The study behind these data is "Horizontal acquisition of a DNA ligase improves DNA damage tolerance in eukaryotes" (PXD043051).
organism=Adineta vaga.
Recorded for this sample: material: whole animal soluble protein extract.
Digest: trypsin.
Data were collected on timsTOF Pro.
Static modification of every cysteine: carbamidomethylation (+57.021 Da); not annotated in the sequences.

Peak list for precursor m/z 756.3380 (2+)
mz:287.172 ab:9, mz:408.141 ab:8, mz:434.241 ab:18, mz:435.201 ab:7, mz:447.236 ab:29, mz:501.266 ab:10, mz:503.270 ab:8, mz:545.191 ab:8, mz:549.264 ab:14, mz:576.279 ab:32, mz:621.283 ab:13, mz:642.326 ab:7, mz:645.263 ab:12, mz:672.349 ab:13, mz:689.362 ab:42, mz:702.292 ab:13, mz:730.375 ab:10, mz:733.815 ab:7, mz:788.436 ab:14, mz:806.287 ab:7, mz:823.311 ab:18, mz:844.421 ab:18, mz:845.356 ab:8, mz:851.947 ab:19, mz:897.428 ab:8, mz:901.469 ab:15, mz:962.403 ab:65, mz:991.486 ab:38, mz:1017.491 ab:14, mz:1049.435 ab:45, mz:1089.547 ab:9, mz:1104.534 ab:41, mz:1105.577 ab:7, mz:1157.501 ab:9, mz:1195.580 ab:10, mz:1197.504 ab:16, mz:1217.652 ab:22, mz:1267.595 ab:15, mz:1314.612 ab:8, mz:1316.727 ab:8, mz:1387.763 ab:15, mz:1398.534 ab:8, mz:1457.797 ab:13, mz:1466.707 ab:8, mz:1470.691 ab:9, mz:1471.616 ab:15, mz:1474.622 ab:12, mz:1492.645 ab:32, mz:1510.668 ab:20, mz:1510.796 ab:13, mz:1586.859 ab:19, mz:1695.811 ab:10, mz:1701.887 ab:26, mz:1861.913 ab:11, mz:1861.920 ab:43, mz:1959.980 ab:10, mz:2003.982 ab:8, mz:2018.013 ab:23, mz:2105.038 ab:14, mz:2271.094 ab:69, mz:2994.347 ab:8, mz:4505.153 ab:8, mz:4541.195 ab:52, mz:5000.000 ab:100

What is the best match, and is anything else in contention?
DEYSDNVLEWNK, probability 99%

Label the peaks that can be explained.
689.362 = y5 | 1104.534 = y9 | 576.279 = y4 | 447.236 = y3 | 823.311 = b7 | 1267.595 = y10 | 788.436 = y6 | 408.141 = b3 | 806.287 = b7-17
Likely interfering peptide: SGGLFSPEDWQCK, charge 2, m/z 755.84; its peaks: 435.201 = y3 | 549.264 = b6 | 621.283 = y4 | 962.403 = y7 | 1049.435 = y8